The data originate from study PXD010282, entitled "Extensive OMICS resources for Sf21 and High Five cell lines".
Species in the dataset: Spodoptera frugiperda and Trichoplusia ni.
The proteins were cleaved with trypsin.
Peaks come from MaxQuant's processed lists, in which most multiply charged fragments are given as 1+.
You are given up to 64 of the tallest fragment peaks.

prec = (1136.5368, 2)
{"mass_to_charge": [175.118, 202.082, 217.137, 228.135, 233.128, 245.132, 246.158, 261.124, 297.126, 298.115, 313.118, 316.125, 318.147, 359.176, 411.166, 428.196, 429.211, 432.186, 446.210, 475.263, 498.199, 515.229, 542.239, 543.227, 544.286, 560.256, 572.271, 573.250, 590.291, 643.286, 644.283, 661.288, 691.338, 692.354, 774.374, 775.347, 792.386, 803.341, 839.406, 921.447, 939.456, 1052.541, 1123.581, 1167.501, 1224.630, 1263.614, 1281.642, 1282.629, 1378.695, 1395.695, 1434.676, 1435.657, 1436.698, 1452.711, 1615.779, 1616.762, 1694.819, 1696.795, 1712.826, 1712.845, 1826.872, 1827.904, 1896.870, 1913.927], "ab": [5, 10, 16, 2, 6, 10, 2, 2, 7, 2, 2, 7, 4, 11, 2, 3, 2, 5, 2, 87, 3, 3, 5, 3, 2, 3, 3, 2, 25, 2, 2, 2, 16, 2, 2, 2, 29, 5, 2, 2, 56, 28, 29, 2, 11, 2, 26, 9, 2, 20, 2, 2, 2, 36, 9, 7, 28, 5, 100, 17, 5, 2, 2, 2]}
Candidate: MINSNPYGNGTAIFTTN[Deamidated]GATAR
Estimated probability: 0.99
Alternative assignments: none in contention
Calculated mass: 2271.0590 Da | Precursor mass error: +0.0 ppm | Explained intensity: 88% | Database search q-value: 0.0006
Labelled peaks: y1 175.118, y2 246.158, y5 475.263, y6 590.291, y7 691.338, y8 792.386, y9 939.456, y10 1052.541, y11 1123.581, y12 1224.630, y13 1281.642, y14 1395.695, y15 1452.711, y16 1615.779, y17 1712.826, y18 1826.872, y19 1913.927, b2 245.132, b3 359.176, b4 446.210, b5 560.256, y8-H2O 774.374, y9-H2O 921.447, y17-H2O 1694.819, y19-NH3 1896.870, b4-H2O 428.196, b5-H2O 542.239, b5-NH3 543.227, b7-NH3 803.341, a2 217.137, int(NS) 202.082, int(IN) 228.135, int(PY-CO) 233.128, int(PY) 261.124, int(NSN-H2O) 298.115, int(NSN) 316.125, int(PYG) 318.147, int(INSN) 429.211, int(NPYG) 432.186